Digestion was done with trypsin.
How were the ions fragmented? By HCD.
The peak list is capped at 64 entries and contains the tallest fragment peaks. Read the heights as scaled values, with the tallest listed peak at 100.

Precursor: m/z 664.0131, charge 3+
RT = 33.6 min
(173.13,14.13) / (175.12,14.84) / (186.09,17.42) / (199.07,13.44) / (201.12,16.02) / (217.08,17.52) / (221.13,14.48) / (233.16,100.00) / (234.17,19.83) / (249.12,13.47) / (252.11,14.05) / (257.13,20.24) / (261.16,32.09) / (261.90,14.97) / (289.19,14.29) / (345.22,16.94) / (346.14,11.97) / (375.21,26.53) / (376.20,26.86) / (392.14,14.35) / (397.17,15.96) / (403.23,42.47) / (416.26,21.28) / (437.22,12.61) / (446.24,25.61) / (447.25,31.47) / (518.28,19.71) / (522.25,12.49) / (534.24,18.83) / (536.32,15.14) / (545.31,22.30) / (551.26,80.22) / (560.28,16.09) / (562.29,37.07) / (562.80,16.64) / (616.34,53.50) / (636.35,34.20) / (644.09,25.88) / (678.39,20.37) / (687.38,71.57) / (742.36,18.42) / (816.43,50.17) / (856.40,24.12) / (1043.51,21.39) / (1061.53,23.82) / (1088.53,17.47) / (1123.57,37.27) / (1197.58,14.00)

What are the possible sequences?
TLAHLEPPDSLEAAEAGIR
Match confidence: very high, 99%
Other candidates: none found

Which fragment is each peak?
y1 175.12; y3 345.22; internal PPDS 397.17; y4 416.26; b5 536.32; y5 545.31; y6 616.34; y7 687.38; y8 816.43; b10-18 1043.51; b10 1061.53

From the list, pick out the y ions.
y1, y3, y4, y5, y6, y7 and y8.